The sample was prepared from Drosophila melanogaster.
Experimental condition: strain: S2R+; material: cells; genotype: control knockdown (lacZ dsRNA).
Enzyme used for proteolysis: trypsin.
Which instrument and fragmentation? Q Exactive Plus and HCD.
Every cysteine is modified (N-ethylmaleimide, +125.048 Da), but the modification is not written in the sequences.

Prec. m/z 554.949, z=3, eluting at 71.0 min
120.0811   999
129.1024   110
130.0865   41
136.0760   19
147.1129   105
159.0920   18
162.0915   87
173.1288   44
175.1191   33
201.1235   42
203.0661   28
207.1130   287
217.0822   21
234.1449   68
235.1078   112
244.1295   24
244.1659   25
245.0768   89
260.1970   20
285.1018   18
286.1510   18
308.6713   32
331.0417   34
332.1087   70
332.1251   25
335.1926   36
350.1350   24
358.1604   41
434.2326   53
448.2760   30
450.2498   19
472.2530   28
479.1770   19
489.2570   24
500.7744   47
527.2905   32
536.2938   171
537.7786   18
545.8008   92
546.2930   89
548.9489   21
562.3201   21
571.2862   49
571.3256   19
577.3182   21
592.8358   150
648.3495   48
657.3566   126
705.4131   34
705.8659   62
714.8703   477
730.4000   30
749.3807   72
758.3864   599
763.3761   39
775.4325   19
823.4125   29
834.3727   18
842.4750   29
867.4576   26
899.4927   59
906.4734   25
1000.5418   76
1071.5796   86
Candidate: FSDEIATGHKELTSK
Certainty: secure
Mods: none | Molecular formula: C72H115N19O26 | Calculated mass: 1661.8261 Da | Cleavages seen: 14 of 14 | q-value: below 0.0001 | Observed mass: 1661.825 Da
Ions assigned: 147.11: y1, 234.14: y2, 335.19: y3, 448.28: y4, 577.32: y5, 705.41: y6, 842.48: y7, 899.49: y8, 450.25: y8(2+), 1000.54: y9, 500.77: y9(2+), 1071.58: y10, 536.29: y10(2+), 592.84: y11(2+), 657.36: y12(2+), 714.87: y13(2+), 758.39: y14(2+), 235.11: b2, 350.14: b3, 479.18: b4, 129.10: y1-H2O, 130.09: y1-NH3, 159.09: y3-H2O(2+), 527.29: y10-H2O(2+), 648.35: y12-H2O(2+), 705.87: y13-H2O(2+), 749.38: y14-H2O(2+), 332.13: b3-H2O, 207.11: a2, 548.95: prec-H2O(3+), 203.07: int. SD, 217.08: int. DE-CO, 245.08: int. DE, 332.11: int. SDE, 358.16: int. DEI, 120.08: immonium F